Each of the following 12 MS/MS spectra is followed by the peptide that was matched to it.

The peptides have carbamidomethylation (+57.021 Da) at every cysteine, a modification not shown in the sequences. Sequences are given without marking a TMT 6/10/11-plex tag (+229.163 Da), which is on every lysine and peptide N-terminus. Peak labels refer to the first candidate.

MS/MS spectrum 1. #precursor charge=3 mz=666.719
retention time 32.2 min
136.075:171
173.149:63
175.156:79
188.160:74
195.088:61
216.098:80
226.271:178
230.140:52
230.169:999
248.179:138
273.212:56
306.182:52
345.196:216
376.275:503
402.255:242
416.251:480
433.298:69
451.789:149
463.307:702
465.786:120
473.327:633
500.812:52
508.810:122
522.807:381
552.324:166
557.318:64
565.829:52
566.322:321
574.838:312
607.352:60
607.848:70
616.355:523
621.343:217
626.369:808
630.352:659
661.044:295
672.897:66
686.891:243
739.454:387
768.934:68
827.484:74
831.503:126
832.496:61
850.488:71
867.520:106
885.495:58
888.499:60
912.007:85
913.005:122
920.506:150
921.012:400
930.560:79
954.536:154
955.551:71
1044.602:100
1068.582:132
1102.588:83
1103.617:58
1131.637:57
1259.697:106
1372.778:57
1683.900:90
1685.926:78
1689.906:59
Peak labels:
- 376.275: y1
- 463.307: y2
- 626.369: y3
- 739.454: y4
- 954.536: y6
- 1068.582: y7
- 827.484: y10 2+
- 345.196: b1
- 831.503: b3
- 416.251: b3 2+
- 930.560: b4
- 465.786: b4 2+
- 1044.602: b5
- 522.807: b5 2+
- 1131.637: b6
- 566.322: b6 2+
- 1259.697: b7
- 630.352: b7 2+
- 1372.778: b8
- 686.891: b8 2+
- 850.488: y5-NH3
- 557.318: b6-H2O 2+
- 621.343: b7-H2O 2+
- 661.044: parent-NH3 3+
- 216.098: internal-SQ
- 136.075: imm(Y)
- 230.169: cleaved tag
Best hit: DKEVNSQLYSK (0.99)
Theoretical neutral mass: 1997.1402 Da; Bond coverage: 9 of 10; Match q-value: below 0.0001

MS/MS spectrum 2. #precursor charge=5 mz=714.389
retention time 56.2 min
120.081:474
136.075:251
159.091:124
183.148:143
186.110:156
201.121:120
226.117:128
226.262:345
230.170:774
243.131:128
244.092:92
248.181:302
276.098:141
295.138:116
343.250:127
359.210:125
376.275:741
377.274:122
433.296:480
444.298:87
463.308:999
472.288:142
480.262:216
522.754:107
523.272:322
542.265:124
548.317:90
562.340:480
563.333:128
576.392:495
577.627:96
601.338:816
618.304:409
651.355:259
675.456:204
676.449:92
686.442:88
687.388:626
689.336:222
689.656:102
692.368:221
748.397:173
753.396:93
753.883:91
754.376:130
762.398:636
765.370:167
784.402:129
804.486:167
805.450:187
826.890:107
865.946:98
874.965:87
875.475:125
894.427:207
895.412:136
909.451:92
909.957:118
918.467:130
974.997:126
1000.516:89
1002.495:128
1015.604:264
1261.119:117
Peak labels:
- 376.275: y1
- 463.308: y2
- 576.392: y3
- 675.456: y4
- 343.250: b1
- 618.304: b3
- 765.370: b4
- 894.427: b5
- 762.398: b9 2+
- 874.965: b11 2+
- 918.467: b12 2+
- 974.997: b13 2+
- 753.396: b9-H2O 2+
- 753.883: b9-NH3 2+
- 865.946: b11-H2O 2+
- 909.451: b12-H2O 2+
- 909.957: b12-NH3 2+
- 1261.119: b19-NH3 2+
- 120.081: imm(F)
- 230.170: cleaved tag
Best hit: ICDFENASKPQSIQESTGSIIEVLSK (0.90)
Theoretical neutral mass: 3566.9110 Da; Bond coverage: 12 of 25; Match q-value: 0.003

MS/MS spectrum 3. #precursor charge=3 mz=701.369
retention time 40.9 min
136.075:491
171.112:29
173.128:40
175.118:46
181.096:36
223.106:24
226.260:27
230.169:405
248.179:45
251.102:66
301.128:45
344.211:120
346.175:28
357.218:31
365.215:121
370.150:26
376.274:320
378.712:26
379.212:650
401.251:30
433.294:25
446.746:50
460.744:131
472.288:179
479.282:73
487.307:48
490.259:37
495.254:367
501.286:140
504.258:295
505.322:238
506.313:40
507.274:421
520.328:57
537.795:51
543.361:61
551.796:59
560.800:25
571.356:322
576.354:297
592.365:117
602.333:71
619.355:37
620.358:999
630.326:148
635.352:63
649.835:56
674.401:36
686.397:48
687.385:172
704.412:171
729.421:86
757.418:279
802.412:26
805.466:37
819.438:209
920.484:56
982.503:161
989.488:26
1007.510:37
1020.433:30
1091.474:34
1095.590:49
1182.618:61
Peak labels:
- 376.274: y1
- 505.322: y2
- 576.354: y3
- 704.412: y4
- 819.438: y5
- 982.503: y6
- 1095.590: y7
- 1182.618: y8
- 344.211: b1
- 507.274: b2
- 620.358: b3
- 757.418: b4
- 379.212: b4 2+
- 920.484: b5
- 460.744: b5 2+
- 1007.510: b6
- 504.258: b6 2+
- 560.800: b7 2+
- 487.307: y2-H2O
- 686.397: y4-H2O
- 687.385: y4-NH3
- 802.412: y5-NH3
- 495.254: b6-H2O 2+
- 551.796: b7-H2O 2+
- 479.282: a2
- 592.365: a3
- 729.421: a4
- 223.106: internal-YS-CO
- 251.102: internal-YS
- 301.128: internal-HY
- 136.075: imm(Y)
- 230.169: cleaved tag
Best hit: NYLHYSLYDQAEK (0.99)
Theoretical neutral mass: 2101.0886 Da; Bond coverage: 12 of 12; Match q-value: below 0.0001

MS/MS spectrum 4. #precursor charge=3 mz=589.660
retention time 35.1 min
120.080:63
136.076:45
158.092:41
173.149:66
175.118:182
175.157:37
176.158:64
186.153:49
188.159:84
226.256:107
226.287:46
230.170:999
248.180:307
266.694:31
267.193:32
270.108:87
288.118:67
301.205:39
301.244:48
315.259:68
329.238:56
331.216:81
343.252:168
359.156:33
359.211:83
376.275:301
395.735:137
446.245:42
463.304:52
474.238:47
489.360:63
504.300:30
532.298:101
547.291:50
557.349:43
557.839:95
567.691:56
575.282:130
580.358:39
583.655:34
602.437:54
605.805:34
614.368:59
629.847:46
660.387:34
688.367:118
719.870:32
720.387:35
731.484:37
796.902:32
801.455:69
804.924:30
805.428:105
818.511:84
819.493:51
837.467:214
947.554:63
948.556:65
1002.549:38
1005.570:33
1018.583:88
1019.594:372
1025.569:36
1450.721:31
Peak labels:
- 175.118: y1
- 266.694: y2 2+
- 331.216: y3 2+
- 395.735: y4 2+
- 605.805: y8 2+
- 719.870: y10 2+
- 329.238: b1
- 557.349: b3
- 614.368: b4
- 158.092: y1-NH3
- 301.244: a1
- 583.655: parent-H2O 3+
- 120.080: imm(F)
- 230.170: cleaved tag
Best hit: VVEGFTDEEKR (0.90)
Theoretical neutral mass: 1765.9616 Da; Bond coverage: 7 of 10; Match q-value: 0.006

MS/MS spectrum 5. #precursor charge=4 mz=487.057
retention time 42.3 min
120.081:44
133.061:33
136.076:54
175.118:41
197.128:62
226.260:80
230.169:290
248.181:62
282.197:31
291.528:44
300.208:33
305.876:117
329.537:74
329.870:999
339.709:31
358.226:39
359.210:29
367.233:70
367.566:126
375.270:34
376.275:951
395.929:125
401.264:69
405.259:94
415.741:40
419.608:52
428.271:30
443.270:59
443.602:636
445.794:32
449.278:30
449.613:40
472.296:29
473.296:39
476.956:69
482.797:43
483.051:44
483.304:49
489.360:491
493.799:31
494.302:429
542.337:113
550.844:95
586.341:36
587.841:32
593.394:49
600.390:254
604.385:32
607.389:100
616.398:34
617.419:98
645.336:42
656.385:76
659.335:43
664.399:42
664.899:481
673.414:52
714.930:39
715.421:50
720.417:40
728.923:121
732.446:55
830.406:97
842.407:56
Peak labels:
- 376.275: y1
- 489.360: y2
- 617.419: y3
- 732.446: y4
- 291.528: b3 3+
- 494.302: b4 2+
- 329.870: b4 3+
- 550.844: b5 2+
- 367.566: b5 3+
- 607.389: b6 2+
- 405.259: b6 3+
- 664.899: b7 2+
- 443.602: b7 3+
- 728.923: b8 2+
- 600.390: y3-NH3
- 715.421: y4-NH3
- 428.271: b3-NH3 2+
- 656.385: b7-NH3 2+
- 720.417: b8-NH3 2+
- 482.797: parent-NH3 4+
- 230.169: cleaved tag
- 483.051: parent-NH3 4+ M+1
- 483.304: parent-NH3 4+ M+2
Best hit: RKEDLLDQLK (0.99)
Theoretical neutral mass: 1944.1976 Da; Bond coverage: 7 of 9; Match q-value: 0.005

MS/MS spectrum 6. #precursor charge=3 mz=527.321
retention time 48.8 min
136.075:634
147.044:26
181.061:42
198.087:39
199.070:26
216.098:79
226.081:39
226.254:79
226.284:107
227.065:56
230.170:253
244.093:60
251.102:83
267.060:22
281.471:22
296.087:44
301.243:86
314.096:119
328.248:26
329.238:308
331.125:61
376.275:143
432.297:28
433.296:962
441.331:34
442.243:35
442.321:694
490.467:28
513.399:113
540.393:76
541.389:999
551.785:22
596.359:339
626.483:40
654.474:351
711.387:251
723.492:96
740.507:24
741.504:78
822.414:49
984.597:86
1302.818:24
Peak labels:
- 376.275: y1
- 433.296: y2
- 596.359: y3
- 711.387: y4
- 329.238: b1
- 442.321: b2
- 541.389: b3
- 654.474: b4
- 741.504: b5
- 984.597: b7
- 822.414: y5-NH3
- 723.492: b5-H2O
- 301.243: a1
- 513.399: a3
- 626.483: a4
- 198.087: internal-SQ-H2O
- 216.098: internal-SQ
- 244.093: internal-QD
- 331.125: internal-SQD
- 136.075: imm(Y)
- 230.170: cleaved tag
Best hit: VLVLSQDYGK (0.99)
Theoretical neutral mass: 1578.9387 Da; Bond coverage: 9 of 9; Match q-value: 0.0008

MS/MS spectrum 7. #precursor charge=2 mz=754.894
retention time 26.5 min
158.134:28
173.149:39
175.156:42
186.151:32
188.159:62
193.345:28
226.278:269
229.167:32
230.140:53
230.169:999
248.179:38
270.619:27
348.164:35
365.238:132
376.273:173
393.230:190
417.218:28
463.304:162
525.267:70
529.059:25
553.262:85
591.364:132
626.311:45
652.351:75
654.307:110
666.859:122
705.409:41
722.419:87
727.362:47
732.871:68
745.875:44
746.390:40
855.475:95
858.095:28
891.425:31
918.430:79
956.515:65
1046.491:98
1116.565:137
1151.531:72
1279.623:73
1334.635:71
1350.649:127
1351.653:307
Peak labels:
- 376.273: y1
- 463.304: y2
- 591.364: y3
- 855.475: y5
- 956.515: y6
- 1116.565: y7
- 393.230: b1
- 553.262: b2
- 654.307: b3
- 918.430: b5
- 1046.491: b6
- 365.238: a1
- 525.267: a2
- 626.311: a3
- 745.875: parent-H2O 2+
- 746.390: parent-NH3 2+
- 230.169: cleaved tag
Best hit: YCTTYQSK (0.99)
Theoretical neutral mass: 1507.7747 Da; Bond coverage: 6 of 7; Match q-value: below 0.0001

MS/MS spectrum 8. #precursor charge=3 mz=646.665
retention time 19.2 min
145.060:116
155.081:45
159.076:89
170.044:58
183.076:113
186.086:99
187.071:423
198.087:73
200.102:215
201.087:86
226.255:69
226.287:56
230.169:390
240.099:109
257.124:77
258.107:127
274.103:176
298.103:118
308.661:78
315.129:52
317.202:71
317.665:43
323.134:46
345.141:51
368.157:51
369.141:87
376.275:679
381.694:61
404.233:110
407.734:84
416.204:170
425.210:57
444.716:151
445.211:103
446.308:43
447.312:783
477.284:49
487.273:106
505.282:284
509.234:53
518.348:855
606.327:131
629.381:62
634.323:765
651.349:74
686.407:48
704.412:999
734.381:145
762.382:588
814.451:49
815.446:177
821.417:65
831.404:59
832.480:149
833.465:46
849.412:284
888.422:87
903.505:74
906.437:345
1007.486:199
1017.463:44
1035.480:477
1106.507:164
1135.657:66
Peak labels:
- 376.275: y1
- 447.312: y2
- 518.348: y3
- 704.412: y5
- 903.505: y7
- 317.202: b1
- 404.233: b2
- 505.282: b3
- 634.323: b4
- 762.382: b5
- 849.412: b6
- 906.437: b7
- 1035.480: b8
- 1106.507: b9
- 629.381: y4-H2O
- 686.407: y5-H2O
- 815.446: y6-NH3
- 407.734: y6-H2O 2+
- 487.273: b3-H2O
- 831.404: b6-H2O
- 888.422: b7-H2O
- 1017.463: b8-H2O
- 477.284: a3
- 606.327: a4
- 734.381: a5
- 821.417: a6
- 1007.486: a8
- 145.060: internal-SG
- 159.076: internal-GE-CO
- 183.076: internal-EA-H2O
- 186.086: internal-QG
- 187.071: internal-GE
- 200.102: internal-AQ
- 201.087: internal-EA
- 240.099: internal-EQ-H2O
- 257.124: internal-AQG
- 258.107: internal-EQ
- 274.103: internal-SGE
- 315.129: internal-QGE
- 345.141: internal-EQS
- 230.169: cleaved tag
Best hit: SSTEQSGEAQGEAAK (0.99)
Theoretical neutral mass: 1936.9744 Da; Bond coverage: 13 of 14; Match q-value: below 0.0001

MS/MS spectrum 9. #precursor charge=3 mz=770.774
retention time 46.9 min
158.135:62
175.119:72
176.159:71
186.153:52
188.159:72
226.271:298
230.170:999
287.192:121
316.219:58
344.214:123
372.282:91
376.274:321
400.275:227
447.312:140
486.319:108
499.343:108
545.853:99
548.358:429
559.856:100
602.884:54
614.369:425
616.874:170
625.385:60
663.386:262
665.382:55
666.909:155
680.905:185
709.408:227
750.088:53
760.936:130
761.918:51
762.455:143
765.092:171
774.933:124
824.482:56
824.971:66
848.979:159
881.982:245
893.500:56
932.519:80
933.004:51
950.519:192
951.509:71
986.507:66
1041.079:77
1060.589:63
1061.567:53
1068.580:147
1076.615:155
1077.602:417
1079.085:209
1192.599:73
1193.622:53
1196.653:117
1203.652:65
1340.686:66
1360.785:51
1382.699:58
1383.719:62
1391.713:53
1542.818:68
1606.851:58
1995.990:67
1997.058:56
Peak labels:
- 376.274: y1
- 447.312: y2
- 548.358: y3
- 663.386: y4
- 762.455: y5
- 893.500: y6
- 950.519: y7
- 848.979: y11 2+
- 287.192: b1
- 400.275: b2
- 499.343: b3
- 614.369: b4
- 486.319: b5 2+
- 559.856: b6 2+
- 616.874: b7 2+
- 1360.785: b8
- 680.905: b8 2+
- 709.408: b9 2+
- 774.933: b10 2+
- 881.982: b12 2+
- 932.519: b13 2+
- 372.282: a2
- 765.092: parent-NH3 3+
- 230.170: cleaved tag
Best hit: GLVDKFNQGMVDTAK (0.99)
Theoretical neutral mass: 2309.3022 Da; Bond coverage: 14 of 14; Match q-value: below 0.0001

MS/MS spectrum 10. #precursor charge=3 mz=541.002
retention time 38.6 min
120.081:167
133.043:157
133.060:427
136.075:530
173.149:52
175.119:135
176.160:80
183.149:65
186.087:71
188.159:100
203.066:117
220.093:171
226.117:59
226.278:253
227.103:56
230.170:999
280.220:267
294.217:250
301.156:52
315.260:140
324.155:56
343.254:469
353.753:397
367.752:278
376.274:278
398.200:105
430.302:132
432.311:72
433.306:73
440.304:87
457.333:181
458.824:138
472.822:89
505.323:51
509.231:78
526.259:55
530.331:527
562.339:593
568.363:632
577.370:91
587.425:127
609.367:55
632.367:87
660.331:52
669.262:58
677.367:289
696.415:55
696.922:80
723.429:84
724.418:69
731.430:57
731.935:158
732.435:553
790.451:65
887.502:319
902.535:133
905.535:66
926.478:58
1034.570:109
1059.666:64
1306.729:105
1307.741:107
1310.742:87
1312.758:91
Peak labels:
- 376.274: y1
- 505.323: y2
- 562.339: y3
- 677.367: y4
- 790.451: y5
- 887.502: y6
- 1034.570: y7
- 587.425: b1
- 294.217: b1 2+
- 367.752: b2 2+
- 472.822: b4 2+
- 1059.666: b5
- 530.331: b5 2+
- 660.331: y4-NH3
- 120.081: imm(F)
- 230.170: cleaved tag
Best hit: KFPLDGEK (0.99)
Theoretical neutral mass: 1619.9855 Da; Bond coverage: 7 of 7; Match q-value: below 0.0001

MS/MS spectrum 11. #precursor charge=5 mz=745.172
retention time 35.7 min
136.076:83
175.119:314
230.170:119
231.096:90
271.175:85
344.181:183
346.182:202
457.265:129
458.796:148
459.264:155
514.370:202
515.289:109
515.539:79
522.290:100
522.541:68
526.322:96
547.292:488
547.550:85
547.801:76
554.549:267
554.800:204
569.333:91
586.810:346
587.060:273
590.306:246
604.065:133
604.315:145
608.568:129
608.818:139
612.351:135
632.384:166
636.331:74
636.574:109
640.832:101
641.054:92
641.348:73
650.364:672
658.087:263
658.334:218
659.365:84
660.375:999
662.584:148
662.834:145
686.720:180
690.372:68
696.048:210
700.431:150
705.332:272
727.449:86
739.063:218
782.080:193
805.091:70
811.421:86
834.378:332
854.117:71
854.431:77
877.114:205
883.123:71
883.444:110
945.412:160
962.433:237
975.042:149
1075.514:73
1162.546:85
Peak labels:
- 175.119: y1
- 346.182: y3
- 459.264: y4
- 590.306: y5
- 705.332: y6
- 834.378: y7
- 962.433: y8
- 1075.514: y9
- 1162.546: y10
- 458.796: b4 2+
- 526.322: b8 3+
- 569.333: b9 3+
- 612.351: b10 3+
- 975.042: b11 2+
- 650.364: b11 3+
- 696.048: b12 3+
- 739.063: b13 3+
- 782.080: b14 3+
- 883.123: b17 3+
- 945.412: y8-NH3
- 230.170: cleaved tag
Best hit: KLTDTSKDEENHEESESLQEDMLGNR (0.99)
Theoretical neutral mass: 3720.8357 Da; Bond coverage: 17 of 25; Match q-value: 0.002

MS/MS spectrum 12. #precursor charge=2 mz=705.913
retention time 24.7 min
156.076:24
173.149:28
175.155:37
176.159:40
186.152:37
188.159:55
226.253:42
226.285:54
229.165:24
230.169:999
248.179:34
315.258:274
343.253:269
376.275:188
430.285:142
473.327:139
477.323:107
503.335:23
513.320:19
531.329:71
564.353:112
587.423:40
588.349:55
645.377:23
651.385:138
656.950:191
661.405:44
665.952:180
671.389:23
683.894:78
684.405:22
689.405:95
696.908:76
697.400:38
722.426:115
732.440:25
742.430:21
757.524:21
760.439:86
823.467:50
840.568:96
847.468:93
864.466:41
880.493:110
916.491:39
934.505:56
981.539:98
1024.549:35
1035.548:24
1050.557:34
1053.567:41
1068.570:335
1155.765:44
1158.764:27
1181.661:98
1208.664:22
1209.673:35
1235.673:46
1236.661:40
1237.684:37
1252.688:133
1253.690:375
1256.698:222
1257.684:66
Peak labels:
- 376.275: y1
- 477.323: y2
- 564.353: y3
- 651.385: y4
- 722.426: y5
- 823.467: y6
- 880.493: y7
- 981.539: y8
- 1068.570: y9
- 343.253: b1
- 430.285: b2
- 531.329: b3
- 588.349: b4
- 689.405: b5
- 760.439: b6
- 847.468: b7
- 934.505: b8
- 1035.548: b9
- 1050.557: y9-H2O
- 513.320: b3-H2O
- 671.389: b5-H2O
- 742.430: b6-H2O
- 916.491: b8-H2O
- 315.258: a1
- 503.335: a3
- 661.405: a5
- 732.440: a6
- 696.908: parent-H2O 2+
- 697.400: parent-NH3 2+
- 230.169: cleaved tag
Best hit: ISTGTASSTK (0.99)
Theoretical neutral mass: 1409.8132 Da; Bond coverage: 9 of 9; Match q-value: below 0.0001

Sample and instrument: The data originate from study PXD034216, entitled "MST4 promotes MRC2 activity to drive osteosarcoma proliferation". Taxon: Homo sapiens. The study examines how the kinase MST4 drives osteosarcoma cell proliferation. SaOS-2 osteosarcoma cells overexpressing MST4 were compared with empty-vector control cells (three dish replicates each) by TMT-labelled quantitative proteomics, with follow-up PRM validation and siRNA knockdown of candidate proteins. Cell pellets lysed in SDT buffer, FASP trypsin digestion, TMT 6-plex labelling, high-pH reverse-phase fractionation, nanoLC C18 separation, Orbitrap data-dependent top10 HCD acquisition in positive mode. The sample: strain: SaOS-2; material: osteosarcoma cells; tmt mix: MST4 overexpression and empty vector control, three replicates each. Digest: trypsin. Which instrument and fragmentation? Orbitrap Fusion and HCD.